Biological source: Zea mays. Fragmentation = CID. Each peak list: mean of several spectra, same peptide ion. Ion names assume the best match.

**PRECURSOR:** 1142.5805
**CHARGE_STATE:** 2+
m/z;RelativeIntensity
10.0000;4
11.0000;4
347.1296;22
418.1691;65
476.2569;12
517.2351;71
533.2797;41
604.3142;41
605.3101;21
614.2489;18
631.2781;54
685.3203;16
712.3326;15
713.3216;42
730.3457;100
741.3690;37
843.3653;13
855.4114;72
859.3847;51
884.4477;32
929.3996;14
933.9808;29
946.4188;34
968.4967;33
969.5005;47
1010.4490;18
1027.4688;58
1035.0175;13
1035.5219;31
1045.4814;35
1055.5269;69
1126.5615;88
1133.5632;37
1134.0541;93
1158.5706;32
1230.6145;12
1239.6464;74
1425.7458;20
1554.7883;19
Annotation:
476.2569: y4
533.2797: y5 +G
604.3142: y6 +A
741.3690: y7 +H
855.4114: y8 +N
968.4967: y9 +I
1055.5269: y10 +S
1126.5615: y11 +A
1239.6464: y12 +I
1425.7458: y14 +SV
1554.7883: y15 +E
884.4477: y17^2 +NV
933.9808: y18^2 +V
969.5005: y19^2 +A
1035.0175: y20^2 +M
347.1296: b3 +NTM
418.1691: b4 +A
517.2351: b5 +V
631.2781: b6 +N
730.3457: b7 +V
859.3847: b8 +E
946.4188: b9 +S
1045.4814: b10 +V
1158.5706: b11 +I
614.2489: b6-17
712.3326: b7-18
713.3216: b7-17
929.3996: b9-17
1027.4688: b10-18
1133.5632: precursor-18^2
1134.0541: precursor-17^2
605.3101: y6 isotope
1035.5219: y20^2 isotope
Possible identities:
- NTMAVNVESVIASINHAGAVMR (almost certain)
PTMs: none; Molecular formula: C95H162N30O31S2; Calculated monoisotopic mass: 2283.1464 Da; Explained intensity: 95%; Backbone bonds with an ion: 17 of 21; Order taken from the database: N1-T2, A19-R22